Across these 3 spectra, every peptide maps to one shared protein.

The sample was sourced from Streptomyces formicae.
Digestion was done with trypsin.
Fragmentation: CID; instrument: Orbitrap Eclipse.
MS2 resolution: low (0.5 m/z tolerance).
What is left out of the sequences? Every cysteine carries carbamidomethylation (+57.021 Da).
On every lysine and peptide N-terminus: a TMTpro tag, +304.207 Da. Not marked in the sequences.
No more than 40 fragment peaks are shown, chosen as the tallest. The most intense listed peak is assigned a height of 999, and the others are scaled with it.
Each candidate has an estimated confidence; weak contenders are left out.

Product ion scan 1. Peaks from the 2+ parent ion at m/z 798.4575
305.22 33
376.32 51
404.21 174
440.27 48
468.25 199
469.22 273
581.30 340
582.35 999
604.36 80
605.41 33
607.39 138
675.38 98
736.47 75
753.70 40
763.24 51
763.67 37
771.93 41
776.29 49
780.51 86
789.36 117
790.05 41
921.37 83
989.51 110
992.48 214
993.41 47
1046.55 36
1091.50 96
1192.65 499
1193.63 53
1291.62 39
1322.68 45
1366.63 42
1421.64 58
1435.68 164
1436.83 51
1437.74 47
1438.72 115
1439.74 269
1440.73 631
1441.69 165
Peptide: VTVAGQEGYLVR
Assignment confidence: very high
Identified fragments: a1 376.32; b1 404.21; b3 604.36; b3 isotope 605.41; y5 607.39; b4 675.38; y6 736.47; precursor-H2O++ 789.36; y8 921.37; b7 989.51; y9 992.48; y9 isotope 993.41; b8 1046.55; y10 1091.50; y11 1192.65; y11 isotope 1193.63; b10 1322.68; b11 1421.64

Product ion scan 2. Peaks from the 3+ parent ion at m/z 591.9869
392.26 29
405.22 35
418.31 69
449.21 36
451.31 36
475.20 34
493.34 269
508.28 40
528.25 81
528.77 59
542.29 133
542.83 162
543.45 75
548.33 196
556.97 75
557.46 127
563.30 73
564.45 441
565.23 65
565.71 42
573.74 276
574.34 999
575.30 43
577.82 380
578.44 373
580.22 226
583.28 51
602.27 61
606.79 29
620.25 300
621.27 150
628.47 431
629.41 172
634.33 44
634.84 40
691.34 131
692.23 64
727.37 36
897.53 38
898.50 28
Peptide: IPIPDGWAGGTTER
Assignment confidence: very high
Identified fragments: y3 405.22; b1 418.31; b7++ 542.29; y5 563.30; y11++ 573.74; b8++ 577.82; y6-H2O 602.27; y6 620.25; y6 isotope 621.27; b3 628.47; b3 isotope 629.41; b10++ 634.84; y7 691.34; y7 isotope 692.23; b6 897.53

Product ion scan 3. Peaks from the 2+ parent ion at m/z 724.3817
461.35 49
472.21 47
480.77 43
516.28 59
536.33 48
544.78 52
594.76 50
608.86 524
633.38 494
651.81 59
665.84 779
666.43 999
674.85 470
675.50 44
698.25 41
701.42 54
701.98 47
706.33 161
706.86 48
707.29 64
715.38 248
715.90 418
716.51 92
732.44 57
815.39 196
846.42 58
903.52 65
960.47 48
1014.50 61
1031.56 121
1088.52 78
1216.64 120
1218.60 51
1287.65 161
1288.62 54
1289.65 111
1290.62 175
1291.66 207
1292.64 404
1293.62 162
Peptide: RGDVGGGGAGQNV
Assignment confidence: very high
Identified fragments: b1 461.35; b8++ 480.77; b9++ 516.28; b10++ 544.78; b11++ 608.86; b3 633.38; b12++ 665.84; y9-H2O 698.25; b4 732.44; y10 815.39; b6 846.42; b7 903.52; b8 960.47; b9-NH3 1014.50; b9 1031.56; b10 1088.52; b11 1216.64

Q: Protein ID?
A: DUF2510 domain-containing protein (KY5_7023c, A0A291QK07).

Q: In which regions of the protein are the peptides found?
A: IPIPDGWAGGTTER (166-179), VTVAGQEGYLVR (253-264), RGDVGGGGAGQNV (319-331).

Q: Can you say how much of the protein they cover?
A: 12% coverage, from 39 of 331 residues.